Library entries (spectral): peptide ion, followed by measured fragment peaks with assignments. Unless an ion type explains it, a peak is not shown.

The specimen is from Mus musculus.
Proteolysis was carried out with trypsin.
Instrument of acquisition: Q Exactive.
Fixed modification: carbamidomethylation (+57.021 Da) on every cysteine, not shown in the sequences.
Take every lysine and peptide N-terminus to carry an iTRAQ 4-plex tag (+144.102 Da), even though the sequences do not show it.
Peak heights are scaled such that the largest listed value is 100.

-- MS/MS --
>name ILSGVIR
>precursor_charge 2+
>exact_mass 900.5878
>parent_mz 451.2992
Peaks
145.11[100.0] [whole tag]
158.09[13.4] [y(1)-NH3]
175.12[59.3] [y(1)]
230.20[8.0] [a(1)]
258.19[11.8] [b(1)]
271.18[15.9] [y(2)-NH3]
515.33[13.8] [b(4)]
531.33[18.5] [y(5)]
644.41[41.8] [y(6)]
Confidence in the match: high

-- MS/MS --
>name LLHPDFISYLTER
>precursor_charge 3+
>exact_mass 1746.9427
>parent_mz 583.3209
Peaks
110.07[27.6] [Imm-H]
120.08[32.9] [Imm-F]
136.08[22.7] [Imm-Y]
145.11[11.3] [whole tag]
175.12[24.3] [y(1)]
185.09[8.1] [int(PD-CO)]
213.09[35.1] [int(PD)]
254.67[7.1] [b(3)²⁺]
258.19[10.0] [b(1)]
360.15[12.7] [int(PDF)]
360.71[100.0] [b(5)²⁺]
371.28[17.0] [b(2)]
388.18[6.8] [y(3)-NH3]
405.21[10.1] [y(3)]
434.24[14.1] [b(6)²⁺]
480.34[23.8] [a(3)]
508.34[27.2] [b(3)]
518.29[14.5] [y(4)]
534.30[7.8] [b(8)²⁺]
681.36[17.6] [y(5)]
720.42[8.8] [b(5)]
768.39[72.4] [y(6)]
881.47[19.1] [y(7)]
1028.54[20.2] [y(8)]
1143.57[10.8] [y(9)]
Confidence in the match: very high